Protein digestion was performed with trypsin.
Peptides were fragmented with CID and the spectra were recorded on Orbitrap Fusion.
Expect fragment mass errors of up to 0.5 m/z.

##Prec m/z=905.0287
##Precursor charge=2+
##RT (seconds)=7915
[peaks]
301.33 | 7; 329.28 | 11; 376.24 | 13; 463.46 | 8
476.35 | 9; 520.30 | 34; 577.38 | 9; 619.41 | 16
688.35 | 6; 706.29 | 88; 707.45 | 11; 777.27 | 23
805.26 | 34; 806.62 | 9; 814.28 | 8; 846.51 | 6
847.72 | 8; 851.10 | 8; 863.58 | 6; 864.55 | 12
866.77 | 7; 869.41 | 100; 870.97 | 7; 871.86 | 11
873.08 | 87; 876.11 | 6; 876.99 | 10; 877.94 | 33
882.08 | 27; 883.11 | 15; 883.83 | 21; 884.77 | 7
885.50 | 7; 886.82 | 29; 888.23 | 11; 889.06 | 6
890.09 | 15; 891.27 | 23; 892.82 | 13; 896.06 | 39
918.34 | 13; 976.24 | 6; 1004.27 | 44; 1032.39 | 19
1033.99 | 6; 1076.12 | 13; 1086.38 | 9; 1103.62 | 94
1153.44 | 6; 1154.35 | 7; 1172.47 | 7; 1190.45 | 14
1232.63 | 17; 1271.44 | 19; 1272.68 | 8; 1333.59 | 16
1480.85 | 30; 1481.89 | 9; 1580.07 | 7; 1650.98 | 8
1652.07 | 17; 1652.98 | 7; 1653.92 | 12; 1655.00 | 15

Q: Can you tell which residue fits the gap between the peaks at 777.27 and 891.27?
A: The residue mass of asparagine (N) is 114.04, which matches the gap of 114.00.

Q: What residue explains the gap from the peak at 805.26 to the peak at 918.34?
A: Observed difference: 113.08. Matching residue: leucine or isoleucine (L/I). Residue mass: 113.08.

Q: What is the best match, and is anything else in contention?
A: (+229.16)-VFTEANLVSVGSK(+229.16)
Posterior probability: 0.99

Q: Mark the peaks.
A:
ion	m/z
y1+	376.24
y3+	520.30
y4+	619.41
y6+	805.26
y7+	918.34
y8+	1032.39
y9+	1103.62
y10+	1232.63
y11+	1333.59
y12+	1480.85
b1+	329.28
b2+	476.35
b3+	577.38
b5+	777.27
b6+	891.27
b7+	1004.27
b9+	1190.45
b9-H2O+	1172.47
b10-H2O+	1271.44
a1+	301.33
y5+ or b4+	706.29
b8-NH3+ or y9-NH3+	1086.38
parent-H2O++	896.06
y12+ isotope	1481.89

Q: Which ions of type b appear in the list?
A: b1, b2, b3, b5, b6, b7 and b9.

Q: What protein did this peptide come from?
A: Midasin (MDN1, Q9NU22), residues 2644 to 2656.

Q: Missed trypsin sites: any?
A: No missed cleavages.